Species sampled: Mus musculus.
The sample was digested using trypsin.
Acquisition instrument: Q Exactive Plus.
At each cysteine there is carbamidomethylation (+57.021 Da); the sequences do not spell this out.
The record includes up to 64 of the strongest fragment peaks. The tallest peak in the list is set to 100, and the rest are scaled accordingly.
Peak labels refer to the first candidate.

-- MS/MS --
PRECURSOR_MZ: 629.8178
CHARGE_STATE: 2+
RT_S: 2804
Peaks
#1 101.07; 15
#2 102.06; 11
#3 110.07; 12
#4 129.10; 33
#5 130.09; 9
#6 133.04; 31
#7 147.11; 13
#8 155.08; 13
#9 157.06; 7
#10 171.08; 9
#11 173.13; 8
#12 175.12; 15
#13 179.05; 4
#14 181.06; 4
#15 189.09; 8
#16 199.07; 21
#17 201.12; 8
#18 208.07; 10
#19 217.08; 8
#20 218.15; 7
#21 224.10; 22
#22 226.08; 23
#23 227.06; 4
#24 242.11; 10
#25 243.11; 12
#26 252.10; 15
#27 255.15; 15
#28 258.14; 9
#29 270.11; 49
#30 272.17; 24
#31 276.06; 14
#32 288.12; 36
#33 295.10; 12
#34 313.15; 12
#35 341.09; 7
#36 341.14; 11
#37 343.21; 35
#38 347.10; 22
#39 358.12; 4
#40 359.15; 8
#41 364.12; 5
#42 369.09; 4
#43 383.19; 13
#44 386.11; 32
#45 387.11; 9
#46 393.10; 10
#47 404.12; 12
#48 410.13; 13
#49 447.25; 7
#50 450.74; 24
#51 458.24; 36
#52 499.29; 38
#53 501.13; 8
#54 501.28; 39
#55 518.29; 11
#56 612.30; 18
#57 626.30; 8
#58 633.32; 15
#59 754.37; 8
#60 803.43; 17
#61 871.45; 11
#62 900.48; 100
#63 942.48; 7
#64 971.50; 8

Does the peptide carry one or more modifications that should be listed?
Yes, deamidation on N8.

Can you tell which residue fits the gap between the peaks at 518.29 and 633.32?
Observed difference: 115.03. Matching residue: asparagine (N) with deamidation. Residue mass: 115.03.

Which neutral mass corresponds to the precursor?
It comes to 1257.621 Da, via (m/z − 1.00728) × 2.

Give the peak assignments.
101.07: imm. Q | 102.06: a1 | 129.10: y1-H2O | 130.09: y1-NH3 | 147.11: y1 | 189.09: a2 | 199.07: b2-H2O | 217.08: b2 | 258.14: y2-NH3 | 270.11: b3-H2O | 288.12: b3 | 341.14: b4-H2O | 359.15: b4 | 383.19: PGLN(deam) internal | 447.25: y4 | 450.74: y9++ | 518.29: y5 | 626.30: b7 | 633.32: y6 | 803.43: y8 | 900.48: y9 | 971.50: y10

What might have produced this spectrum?
- ESAAPGLN(deam)ATAQK 0.98

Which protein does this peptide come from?
G protein-regulated inducer of neurite outgrowth 3 (Gprin3, Q8BWS5), residues 105 to 117.

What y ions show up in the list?
y1, y4, y5, y6, y8, y9 and y10.